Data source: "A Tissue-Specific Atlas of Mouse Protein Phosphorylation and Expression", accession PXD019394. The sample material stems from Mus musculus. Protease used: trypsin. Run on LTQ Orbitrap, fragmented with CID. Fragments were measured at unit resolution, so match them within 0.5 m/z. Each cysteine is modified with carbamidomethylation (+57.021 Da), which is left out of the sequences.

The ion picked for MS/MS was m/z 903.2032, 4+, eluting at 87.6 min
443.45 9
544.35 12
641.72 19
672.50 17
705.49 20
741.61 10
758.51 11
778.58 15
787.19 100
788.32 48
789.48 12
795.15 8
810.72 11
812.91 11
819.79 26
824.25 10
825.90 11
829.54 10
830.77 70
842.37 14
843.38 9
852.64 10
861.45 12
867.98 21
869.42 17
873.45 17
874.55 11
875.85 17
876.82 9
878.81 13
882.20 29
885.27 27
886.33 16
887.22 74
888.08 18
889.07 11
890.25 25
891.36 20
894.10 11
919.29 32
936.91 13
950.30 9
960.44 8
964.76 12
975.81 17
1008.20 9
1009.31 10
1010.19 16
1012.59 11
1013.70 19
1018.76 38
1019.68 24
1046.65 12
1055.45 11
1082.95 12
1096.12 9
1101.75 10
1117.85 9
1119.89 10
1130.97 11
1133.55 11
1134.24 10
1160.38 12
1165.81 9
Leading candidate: SIELEWDGPM(+15.99)AVTEYVISYQPTALGGLQLQQR with an M+1 precursor - 50%; alternatively SIELEWDGPM(+15.99)AVTEYVISYQ(+0.98)PTALGGLQLQQR - 20%; alternatively anything else - 30%
The extra dalton could be deamidation or an isotope peak.
Assigned peaks under the best match: {"544.35": "y_4", "672.50": "y_5", "758.51": "b_6", "787.19": "y_14++", "830.77": "y_15++", "842.37": "y_7", "843.38": "y_7 M+1", "873.45": "b_7", "874.55": "b_7 M+1", "887.22": "y_16++", "919.29": "b_16++", "975.81": "b_17++", "1012.59": "y_9"}